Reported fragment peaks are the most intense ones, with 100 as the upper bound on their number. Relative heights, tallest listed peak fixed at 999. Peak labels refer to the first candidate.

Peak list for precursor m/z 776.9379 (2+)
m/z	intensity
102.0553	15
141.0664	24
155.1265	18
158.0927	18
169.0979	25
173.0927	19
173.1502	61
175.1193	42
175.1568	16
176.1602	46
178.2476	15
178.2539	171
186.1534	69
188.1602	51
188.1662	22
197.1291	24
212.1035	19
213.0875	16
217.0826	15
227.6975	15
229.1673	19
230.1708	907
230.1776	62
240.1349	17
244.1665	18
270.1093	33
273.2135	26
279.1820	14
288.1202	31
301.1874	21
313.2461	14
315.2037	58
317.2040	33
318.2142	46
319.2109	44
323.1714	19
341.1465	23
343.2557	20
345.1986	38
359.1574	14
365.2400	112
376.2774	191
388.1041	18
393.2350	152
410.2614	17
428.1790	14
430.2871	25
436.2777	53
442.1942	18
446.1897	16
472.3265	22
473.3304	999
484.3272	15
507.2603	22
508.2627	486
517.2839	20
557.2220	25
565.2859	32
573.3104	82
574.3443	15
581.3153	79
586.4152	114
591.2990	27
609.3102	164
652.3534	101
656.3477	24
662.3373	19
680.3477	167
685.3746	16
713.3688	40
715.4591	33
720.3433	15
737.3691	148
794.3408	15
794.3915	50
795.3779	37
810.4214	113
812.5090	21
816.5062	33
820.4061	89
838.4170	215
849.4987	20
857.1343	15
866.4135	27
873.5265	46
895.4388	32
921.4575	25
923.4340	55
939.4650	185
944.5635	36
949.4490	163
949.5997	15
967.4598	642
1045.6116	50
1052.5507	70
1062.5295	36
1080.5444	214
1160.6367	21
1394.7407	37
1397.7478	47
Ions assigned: {"y1+ +K(+229.16)": 376.2774, "y2+ +P": 473.3304, "y3+ +I": 586.4152, "y4+ +E": 715.4591, "y5+ +T": 816.5062, "y6+ +G": 873.5265, "y7+ +A": 944.5635, "y8+ +T": 1045.6116, "y9+ +D": 1160.6367, "b1+ +(+229.16)-Y": 393.2350, "b2+ +D": 508.2627, "b3+ +T": 609.3102, "b4+ +A": 680.3477, "b5+ +G": 737.3691, "b6+ +T": 838.4170, "b7+ +E": 967.4598, "b8+ +I": 1080.5444, "b3-H2O+": 591.2990, "b4-H2O+": 662.3373, "b6-H2O+": 820.4061, "b7-H2O+": 949.4490, "b8-H2O+": 1062.5295, "a1+": 365.2400, "a3+": 581.3153, "a4+": 652.3534, "a6+": 810.4214, "a7+": 939.4650, "a8+": 1052.5507, "internal TA": 173.0927, "internal DT": 217.0826, "internal DTA-H2O": 270.1093, "internal DTA": 288.1202, "internal AGTE": 359.1574, "immonium E": 102.0553, "intact tag": 230.1708}
Best hit: (+229.16)-YDTAGTEIPK(+229.16) (confidence 0.99)
Mods: a TMT 6/10/11-plex tag on the N-terminus and a TMT 6/10/11-plex tag on K10
Molecular formula: C64[13C]8H115N13[15N]2O22
Precursor mass error: +4.0 ppm
Matched intensity: 74%
Backbone bonds with an ion: 9 of 9
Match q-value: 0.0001
Protein: Transcriptional regulator, AraC family (Dhaf_0011, B8FXX5)
Position in protein: 149-158

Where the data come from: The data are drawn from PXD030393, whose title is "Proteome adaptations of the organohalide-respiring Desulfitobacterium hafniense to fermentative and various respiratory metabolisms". This sample is of Desulfitobacterium hafniense DCB-2 origin. Sample conditions: strain: DCB-2; material: cells; extract: OFF-Gel peptide fraction; fraction: 01. Proteolysis was carried out with trypsin. Peptides were fragmented with HCD and the spectra were recorded on Orbitrap Fusion Lumos.